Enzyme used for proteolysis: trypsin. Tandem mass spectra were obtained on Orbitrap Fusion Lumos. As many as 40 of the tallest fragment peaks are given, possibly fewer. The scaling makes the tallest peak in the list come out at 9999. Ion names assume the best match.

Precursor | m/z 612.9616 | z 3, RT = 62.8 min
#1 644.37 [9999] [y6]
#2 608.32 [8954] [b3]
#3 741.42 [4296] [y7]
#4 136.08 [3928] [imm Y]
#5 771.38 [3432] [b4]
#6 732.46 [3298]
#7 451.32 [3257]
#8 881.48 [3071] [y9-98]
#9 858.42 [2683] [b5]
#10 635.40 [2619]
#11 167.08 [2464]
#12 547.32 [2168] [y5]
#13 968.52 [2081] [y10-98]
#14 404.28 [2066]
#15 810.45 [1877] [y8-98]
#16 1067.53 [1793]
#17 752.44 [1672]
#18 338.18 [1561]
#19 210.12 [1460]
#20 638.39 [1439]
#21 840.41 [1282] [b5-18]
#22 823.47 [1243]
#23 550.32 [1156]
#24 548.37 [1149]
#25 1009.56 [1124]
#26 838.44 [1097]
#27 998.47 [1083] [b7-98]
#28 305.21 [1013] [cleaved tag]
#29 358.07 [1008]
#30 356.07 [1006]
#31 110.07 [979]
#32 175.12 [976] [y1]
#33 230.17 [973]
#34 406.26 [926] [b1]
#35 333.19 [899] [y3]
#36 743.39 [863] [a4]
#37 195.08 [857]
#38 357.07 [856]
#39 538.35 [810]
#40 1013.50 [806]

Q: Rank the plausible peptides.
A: [TMTpro]-TSDYSAS[Phospho]PPTLASR
Certainty: high